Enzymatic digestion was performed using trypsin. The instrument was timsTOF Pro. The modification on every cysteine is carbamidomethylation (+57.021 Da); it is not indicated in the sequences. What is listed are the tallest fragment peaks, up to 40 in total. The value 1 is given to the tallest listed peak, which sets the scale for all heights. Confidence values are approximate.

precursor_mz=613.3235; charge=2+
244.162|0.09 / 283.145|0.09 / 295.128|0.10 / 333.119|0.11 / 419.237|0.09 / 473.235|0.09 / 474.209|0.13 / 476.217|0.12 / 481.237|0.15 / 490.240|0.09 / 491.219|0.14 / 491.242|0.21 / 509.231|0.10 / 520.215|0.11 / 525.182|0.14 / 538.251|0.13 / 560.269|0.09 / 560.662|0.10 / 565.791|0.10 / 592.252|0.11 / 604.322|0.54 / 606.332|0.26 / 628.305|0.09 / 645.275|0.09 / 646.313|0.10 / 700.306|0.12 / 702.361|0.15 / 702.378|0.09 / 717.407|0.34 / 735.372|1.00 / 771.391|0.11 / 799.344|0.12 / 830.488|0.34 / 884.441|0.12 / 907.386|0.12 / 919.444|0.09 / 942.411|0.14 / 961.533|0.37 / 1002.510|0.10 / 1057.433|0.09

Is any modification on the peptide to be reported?
No.

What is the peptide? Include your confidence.
YTMLLIQTDK
Est. probability: 99%

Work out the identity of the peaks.
473.235 y4-H2O, 474.209 y4-NH3, 491.242 y4, 509.231 b4, 604.322 y5, 717.407 y6, 830.488 y7, 961.533 y8

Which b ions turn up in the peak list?
b4.

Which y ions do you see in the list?
y4, y5, y6, y7 and y8.